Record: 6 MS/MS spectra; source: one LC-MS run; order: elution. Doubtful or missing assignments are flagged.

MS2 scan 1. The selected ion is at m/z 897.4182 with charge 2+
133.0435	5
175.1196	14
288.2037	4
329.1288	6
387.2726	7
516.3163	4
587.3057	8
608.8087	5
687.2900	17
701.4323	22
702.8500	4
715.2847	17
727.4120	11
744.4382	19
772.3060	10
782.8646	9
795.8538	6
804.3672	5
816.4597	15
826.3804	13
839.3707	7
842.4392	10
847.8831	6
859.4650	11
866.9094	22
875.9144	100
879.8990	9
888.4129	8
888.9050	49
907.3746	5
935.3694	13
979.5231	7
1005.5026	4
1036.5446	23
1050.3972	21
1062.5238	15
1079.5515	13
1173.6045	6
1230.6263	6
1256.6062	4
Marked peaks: none
Rank 1: no confident match

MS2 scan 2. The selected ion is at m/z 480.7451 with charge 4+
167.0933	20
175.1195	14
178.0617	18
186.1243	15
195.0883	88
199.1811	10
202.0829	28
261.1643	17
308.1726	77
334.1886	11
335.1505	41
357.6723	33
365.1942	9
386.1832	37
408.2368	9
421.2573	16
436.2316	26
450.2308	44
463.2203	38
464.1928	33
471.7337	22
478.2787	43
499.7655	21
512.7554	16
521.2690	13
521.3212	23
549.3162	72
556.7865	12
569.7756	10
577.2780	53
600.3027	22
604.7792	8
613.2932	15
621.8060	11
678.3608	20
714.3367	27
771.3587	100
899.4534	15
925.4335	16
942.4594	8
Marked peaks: y(1) +R (175.1195), y(2) +C[+57.0215] (335.1505), y(3) +E (464.1928), y(4) +L (577.2780), y(5) +H (714.3367), y(5)^2 (357.6723), y(6) +G (771.3587), y(6)^2 (386.1832), y(7) +K[+43.0058] (942.4594), y(7)^2 (471.7337), y(8)^2 +V (521.2690), y(10)^2 +SN (621.8060), b(2) +GH (195.0883), b(3) +L (308.1726), b(4) +I (421.2573), b(5) +G (478.2787), b(6) +A (549.3162), b(7) +E (678.3608), y(7)-NH3 (925.4335), y(7)-NH3^2 (463.2203), y(8)-NH3^2 (512.7554), y(9)-NH3^2 (569.7756), y(10)-NH3^2 (613.2932), a(2) (167.0933), a(6) (521.3212), int(SN) (202.0829)
Rank 1: GHLIGAESNVK[+43.0058]GHLEC[+57.0215]R (prob. 80%); or something else (prob. 20%)

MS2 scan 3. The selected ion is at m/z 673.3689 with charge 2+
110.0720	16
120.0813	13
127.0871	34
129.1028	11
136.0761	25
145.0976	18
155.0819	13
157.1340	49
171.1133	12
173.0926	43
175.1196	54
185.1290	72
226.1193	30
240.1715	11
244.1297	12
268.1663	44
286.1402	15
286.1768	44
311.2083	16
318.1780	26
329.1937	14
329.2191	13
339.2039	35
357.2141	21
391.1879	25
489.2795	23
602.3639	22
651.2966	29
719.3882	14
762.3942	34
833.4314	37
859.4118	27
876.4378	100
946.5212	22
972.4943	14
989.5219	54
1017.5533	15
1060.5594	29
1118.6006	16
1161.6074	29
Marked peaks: y(1) +R (175.1196), y(3) +KE[+57.0215] (489.2795), y(4) +L (602.3639), y(5) +C[+57.0215] (762.3942), y(6) +N (876.4378), y(7) +L (989.5219), y(8) +A (1060.5594), y(9) +T (1161.6074), b(2) +IA (185.1290), b(3) +T (286.1768), b(4) +A (357.2141), y(6)-NH3 (859.4118), y(7)-NH3 (972.4943), b(3)-H2O (268.1663), b(4)-H2O (339.2039), a(2) (157.1340), a(4) (329.2191), int(AT-CO) (145.0976), int(AT-H2O) (155.0819), int(AT) (173.0926), int(ATA-H2O) (226.1193), int(ATA) (244.1297)
Rank 1: IATALNC[+57.0215]LKE[+57.0215]R (prob. 40%); or IATALNC[+57.0215]LK[+57.0215]ER (prob. 35%); or something else (prob. 25%)

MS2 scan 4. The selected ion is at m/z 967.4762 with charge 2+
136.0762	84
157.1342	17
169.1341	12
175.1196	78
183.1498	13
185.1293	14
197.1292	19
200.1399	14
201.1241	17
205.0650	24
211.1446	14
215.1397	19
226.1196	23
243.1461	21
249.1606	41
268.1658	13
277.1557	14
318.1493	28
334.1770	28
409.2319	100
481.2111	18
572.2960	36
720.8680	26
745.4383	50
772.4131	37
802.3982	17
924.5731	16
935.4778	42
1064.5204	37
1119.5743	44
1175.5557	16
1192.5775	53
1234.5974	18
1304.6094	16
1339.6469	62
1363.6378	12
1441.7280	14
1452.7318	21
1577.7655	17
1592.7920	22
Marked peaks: y(1) +R (175.1196), y(3) +PH (409.2319), y(4) +Y (572.2960), y(6) +SL (772.4131), y(7) +Y (935.4778), y(8) +E (1064.5204), y(9) +Q (1192.5775), y(10) +F (1339.6469), y(11) +L (1452.7318), b(2) +YI (277.1557), b(3) +G (334.1770), b(4) +M[+15.9949] (481.2111), y(9)-NH3 (1175.5557), y(13)-CH4SO (1592.7920), a(2) (249.1606), int(SL) (201.1241), int(GM[+15.9949]) (205.0650), int(IGM[+15.9949]) (318.1493), imm. Y (136.0762)
Rank 1: YIGM[+15.9949]LFQEYSLYPHR at M+1 (prob. 99%)
Elemental formula: C91H129N21O24S; Share of listed intensity explained: 65%

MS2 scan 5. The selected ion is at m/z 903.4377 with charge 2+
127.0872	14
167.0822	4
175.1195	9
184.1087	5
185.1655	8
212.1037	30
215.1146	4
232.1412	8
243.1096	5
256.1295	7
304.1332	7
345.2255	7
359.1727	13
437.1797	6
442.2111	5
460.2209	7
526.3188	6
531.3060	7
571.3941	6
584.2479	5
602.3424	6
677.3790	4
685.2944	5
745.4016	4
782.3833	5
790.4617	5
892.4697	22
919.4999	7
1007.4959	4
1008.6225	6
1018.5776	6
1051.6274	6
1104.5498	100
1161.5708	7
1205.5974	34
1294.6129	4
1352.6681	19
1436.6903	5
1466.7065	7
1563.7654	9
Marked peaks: y(1) +R (175.1195), y(2) +G (232.1412), y(3) +L (345.2255), y(4) +W (531.3060), y(5) +A (602.3424), y(6) +E[+14.0157] (745.4016), y(7) +F (892.4697), y(8) +D (1007.4959), y(9) +P (1104.5498), y(10) +T (1205.5974), y(11) +F (1352.6681), y(12) +N (1466.7065), y(13) +P (1563.7654), y(13)^2 (782.3833), b(3) +GAN (243.1096), b(5)-NH3 (437.1797), b(6)-NH3 (584.2479), b(7)-NH3 (685.2944), a(3) (215.1146), int(NP-CO) (184.1087), int(NP) (212.1037), int(PNF) (359.1727), int(PNFT) (460.2209)
Rank 1: GANPNFTPDFE[+14.0157]AWLGR (prob. 90%)
Elemental formula: C83H116N22O24; Share of listed intensity explained: 75%

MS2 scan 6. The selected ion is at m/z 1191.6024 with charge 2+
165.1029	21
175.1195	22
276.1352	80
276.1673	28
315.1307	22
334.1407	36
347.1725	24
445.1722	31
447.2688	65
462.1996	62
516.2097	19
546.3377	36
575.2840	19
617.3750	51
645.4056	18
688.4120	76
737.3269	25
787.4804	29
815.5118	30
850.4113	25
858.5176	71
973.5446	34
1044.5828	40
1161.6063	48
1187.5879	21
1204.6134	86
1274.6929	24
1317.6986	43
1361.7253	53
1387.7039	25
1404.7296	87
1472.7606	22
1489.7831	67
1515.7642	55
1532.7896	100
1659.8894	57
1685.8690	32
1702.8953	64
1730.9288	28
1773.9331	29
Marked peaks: y(1) +R (175.1195), y(2) +T (276.1673), y(3) +K[+43.0058] (447.2688), y(4) +V (546.3377), y(5) +A (617.3750), y(6) +A (688.4120), y(7) +V (787.4804), y(8) +A (858.5176), y(9) +D (973.5446), y(10) +A (1044.5828), y(11) +C[+57.0215] (1204.6134), y(12) +L (1317.6986), y(13) +S (1404.7296), y(14) +Q (1532.7896), y(16) +GI (1702.8953), y(17) +A (1773.9331), b(2) +FQ (276.1352), b(3) +A (347.1725), b(4) +D (462.1996), b(7) +FAG (737.3269), b(8) +I (850.4113), y(11)-NH3 (1187.5879), y(13)-NH3 (1387.7039), y(14)-NH3 (1515.7642), y(16)-NH3 (1685.8690), b(4)-NH3 (445.1722), int(QAD) (315.1307), int(ADF) (334.1407)
Rank 1: FQADFAGIQSLC[+57.0215]ADAVAAVK[+43.0058]TR (prob. 90%)
Elemental formula: C103H164N30O33S; Share of listed intensity explained: 76%

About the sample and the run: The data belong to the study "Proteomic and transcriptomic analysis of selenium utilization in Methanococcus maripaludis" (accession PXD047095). The sample comes from Methanococcus maripaludis. Digestion of the proteins employed trypsin. The measurements used Q Exactive as the mass spectrometer and HCD for fragmentation.